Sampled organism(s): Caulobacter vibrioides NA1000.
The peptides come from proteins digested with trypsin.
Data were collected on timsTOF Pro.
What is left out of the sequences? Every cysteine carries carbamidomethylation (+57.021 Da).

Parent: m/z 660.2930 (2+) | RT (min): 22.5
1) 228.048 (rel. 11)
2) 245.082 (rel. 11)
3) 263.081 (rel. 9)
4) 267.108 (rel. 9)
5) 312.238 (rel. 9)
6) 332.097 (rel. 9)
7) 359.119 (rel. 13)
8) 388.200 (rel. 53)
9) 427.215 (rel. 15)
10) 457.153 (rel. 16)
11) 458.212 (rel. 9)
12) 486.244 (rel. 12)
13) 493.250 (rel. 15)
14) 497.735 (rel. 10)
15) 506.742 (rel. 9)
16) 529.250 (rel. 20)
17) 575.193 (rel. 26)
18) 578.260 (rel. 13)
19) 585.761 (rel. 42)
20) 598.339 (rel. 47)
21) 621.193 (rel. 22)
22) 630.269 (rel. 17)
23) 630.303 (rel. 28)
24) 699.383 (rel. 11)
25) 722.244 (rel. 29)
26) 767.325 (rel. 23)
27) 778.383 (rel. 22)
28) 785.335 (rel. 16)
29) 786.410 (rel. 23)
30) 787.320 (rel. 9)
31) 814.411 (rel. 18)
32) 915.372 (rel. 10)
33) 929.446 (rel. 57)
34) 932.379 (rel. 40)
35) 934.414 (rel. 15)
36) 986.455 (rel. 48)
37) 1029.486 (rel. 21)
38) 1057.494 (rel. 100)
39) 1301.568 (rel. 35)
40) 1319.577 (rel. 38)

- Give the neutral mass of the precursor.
  In daltons, 1318.571, from (m/z − 1.00728) × 2.

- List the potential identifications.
  KMGAPLTDDGADE - 99%

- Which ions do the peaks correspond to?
  359.119 = internal-DDGA; 388.200 = b4; 427.215 = internal-PLTD; 529.250 = b11++; 598.339 = b6; 621.193 = y6; 699.383 = b7; 722.244 = y7; 786.410 = a8; 814.411 = b8; 929.446 = b9; 932.379 = y9; 986.455 = b10; 1057.494 = b11; 1319.577 = parent

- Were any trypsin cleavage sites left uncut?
  1 left uncut: after K1.

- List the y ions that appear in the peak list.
  y6, y7 and y9.

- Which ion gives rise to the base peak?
  What appears at m/z 1057.494 is b11, namely the first 11 residues (KMGAPLTDDGA), charge 1+.

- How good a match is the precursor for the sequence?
  The m/z should be 660.2928 in theory, so the error is +0.3 ppm.